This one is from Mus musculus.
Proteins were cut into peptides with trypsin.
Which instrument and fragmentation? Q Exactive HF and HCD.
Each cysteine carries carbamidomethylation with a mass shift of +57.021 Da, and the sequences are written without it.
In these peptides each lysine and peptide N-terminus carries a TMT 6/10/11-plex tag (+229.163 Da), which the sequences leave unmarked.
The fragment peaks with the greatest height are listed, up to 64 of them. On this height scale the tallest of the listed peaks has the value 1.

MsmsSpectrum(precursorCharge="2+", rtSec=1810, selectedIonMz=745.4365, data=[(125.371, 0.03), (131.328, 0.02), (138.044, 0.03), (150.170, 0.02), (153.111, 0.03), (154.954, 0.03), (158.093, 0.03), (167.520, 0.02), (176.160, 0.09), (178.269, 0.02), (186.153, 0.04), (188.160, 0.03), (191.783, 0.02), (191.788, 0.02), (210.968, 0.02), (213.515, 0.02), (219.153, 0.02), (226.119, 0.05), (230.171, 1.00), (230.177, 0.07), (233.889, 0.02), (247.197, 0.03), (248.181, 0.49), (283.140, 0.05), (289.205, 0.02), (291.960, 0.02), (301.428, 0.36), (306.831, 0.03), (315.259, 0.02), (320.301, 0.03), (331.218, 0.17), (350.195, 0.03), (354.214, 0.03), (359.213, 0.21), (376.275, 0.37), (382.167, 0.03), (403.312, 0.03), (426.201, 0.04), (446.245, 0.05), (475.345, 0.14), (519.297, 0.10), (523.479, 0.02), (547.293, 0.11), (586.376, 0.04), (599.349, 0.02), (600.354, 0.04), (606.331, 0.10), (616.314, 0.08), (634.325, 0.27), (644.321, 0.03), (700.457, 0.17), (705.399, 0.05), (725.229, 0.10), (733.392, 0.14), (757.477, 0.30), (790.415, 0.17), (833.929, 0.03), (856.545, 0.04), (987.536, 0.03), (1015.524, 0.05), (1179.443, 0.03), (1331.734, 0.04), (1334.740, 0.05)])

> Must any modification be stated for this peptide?
No, none to report.

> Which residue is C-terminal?
Residue: lysine (K).

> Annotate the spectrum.
y(1) at 376.28; y(2) at 475.35; y(4) at 700.46; y(5) at 757.48; y(6) at 856.55; b(1) at 359.21; b(2) at 446.25; b(3) at 547.29; b(4) at 634.33; b(5) at 733.39; b(6) at 790.42; b(8) at 1015.52; y(3)-NH3 at 586.38; b(4)-H2O at 616.31; a(1) at 331.22; a(3) at 519.30; a(4) at 606.33; a(5) at 705.40; a(8) at 987.54; int(PQ) at 226.12; int(GPQ) at 283.14; cleaved tag at 230.17

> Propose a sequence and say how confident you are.
ESTSVGPQVK, 0.99

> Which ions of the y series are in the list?
y1, y2, y4, y5 and y6.